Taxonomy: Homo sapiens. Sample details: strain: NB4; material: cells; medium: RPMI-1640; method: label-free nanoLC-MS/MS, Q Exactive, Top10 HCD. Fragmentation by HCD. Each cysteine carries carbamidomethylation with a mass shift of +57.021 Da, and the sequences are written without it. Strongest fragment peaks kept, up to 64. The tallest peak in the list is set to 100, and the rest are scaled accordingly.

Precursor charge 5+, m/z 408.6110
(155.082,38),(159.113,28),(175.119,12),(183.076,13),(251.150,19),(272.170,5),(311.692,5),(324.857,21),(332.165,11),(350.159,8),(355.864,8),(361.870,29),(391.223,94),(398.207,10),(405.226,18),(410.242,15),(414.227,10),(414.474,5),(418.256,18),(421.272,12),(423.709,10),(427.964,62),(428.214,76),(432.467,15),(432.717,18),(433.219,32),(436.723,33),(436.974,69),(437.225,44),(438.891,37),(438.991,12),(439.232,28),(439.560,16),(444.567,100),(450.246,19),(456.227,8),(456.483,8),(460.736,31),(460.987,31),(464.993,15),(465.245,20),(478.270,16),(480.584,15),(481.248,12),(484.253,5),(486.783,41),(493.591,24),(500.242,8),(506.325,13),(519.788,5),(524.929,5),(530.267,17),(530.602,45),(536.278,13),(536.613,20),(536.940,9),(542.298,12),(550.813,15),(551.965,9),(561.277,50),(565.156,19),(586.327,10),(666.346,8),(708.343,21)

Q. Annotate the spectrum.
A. 175.119 = y1, 272.170 = y2, 311.692 = y5^2+, 418.256 = y7^2+, 486.783 = y8^2+, 324.857 = y8^3+, 550.813 = y9^2+, 586.327 = y10^2+, 391.223 = y10^3+, 666.346 = y11^2+, 444.567 = y11^3+, 493.591 = y12^3+, 536.278 = y13^3+, 183.076 = b2, 433.219 = b4, 561.277 = b5, 708.343 = b6, 478.270 = y8-NH3^2+, 542.298 = y9-NH3^2+, 155.082 = a2, 405.226 = a4, 450.246 = internal-ALHQ, 536.613 = y13^3+ isotope

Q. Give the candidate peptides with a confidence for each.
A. [-17.0265]-QALHQFCAQHGRPPRPR
Conf.: firm
Close rivals: none close

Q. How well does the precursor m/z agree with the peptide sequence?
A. The theoretical m/z is 408.6109, which gives an error of +0.3 ppm.

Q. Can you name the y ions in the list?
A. y1, y2, y5, y7, y8, y9, y10, y11, y12 and y13.